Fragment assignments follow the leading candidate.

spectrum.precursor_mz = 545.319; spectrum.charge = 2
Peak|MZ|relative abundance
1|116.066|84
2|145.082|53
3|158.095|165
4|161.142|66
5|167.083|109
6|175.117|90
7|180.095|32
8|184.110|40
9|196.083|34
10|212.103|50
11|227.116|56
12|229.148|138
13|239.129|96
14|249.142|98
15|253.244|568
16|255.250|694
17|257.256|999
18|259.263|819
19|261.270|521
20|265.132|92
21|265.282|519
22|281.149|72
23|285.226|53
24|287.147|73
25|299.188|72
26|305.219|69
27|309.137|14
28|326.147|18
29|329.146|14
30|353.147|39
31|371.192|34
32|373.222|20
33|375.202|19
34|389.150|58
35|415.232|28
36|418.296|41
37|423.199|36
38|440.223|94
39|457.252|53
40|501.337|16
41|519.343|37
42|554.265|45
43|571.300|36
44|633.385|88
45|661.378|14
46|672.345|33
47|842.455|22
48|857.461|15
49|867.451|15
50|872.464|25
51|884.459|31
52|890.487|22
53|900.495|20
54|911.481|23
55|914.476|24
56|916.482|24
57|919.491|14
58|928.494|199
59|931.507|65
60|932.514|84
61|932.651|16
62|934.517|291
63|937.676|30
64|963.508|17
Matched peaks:
158.095 → y1-17
175.117 → y1
418.296 → b1
440.223 → y4-17
457.252 → y4
501.337 → b2-18
519.343 → b2
554.265 → y5-17
571.300 → y5
633.385 → b3
672.345 → y6
Suggested sequence: (+304.21)-ITNPNAR, toss-up, 55%; (+304.21)-LTNPNAR, long shot, 30%
Mass alone cannot separate the I and L versions.
Neutral mass: 1088.623 Da

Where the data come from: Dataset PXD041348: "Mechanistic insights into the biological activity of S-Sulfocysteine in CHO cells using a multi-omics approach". Sample from Cricetulus griseus. Cleaved with trypsin. Analysis was carried out on timsTOF Pro.